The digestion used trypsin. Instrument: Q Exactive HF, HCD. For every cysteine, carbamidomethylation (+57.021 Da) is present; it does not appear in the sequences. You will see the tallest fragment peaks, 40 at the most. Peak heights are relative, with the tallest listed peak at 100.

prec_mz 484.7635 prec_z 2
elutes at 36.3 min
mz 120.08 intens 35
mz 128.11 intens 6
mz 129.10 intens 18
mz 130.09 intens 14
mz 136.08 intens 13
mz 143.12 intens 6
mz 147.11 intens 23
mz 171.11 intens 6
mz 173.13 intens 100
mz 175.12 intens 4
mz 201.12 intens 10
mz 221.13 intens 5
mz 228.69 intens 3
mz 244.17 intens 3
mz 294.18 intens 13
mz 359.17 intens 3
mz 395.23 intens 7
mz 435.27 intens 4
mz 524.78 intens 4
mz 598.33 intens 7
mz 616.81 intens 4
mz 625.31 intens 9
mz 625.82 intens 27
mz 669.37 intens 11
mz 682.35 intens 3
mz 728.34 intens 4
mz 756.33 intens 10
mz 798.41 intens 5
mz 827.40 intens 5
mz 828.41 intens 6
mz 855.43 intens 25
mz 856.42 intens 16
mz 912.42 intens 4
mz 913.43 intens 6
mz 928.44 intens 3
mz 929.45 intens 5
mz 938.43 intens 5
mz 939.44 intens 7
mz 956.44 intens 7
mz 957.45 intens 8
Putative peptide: IGEAYFLR, probability 0.50 / LGEAYFLR, probability 0.50
Mass alone cannot separate the I and L versions.
Precursor neutral mass: 967.512 Da
Ions assigned (first sequence):
175.12: y1 +R
435.27: y3 +FL
598.33: y4 +Y
669.37: y5 +A
798.41: y6 +E
855.43: y7 +G
171.11: b2 +IG
143.12: a2
120.08: immonium F
136.08: immonium Y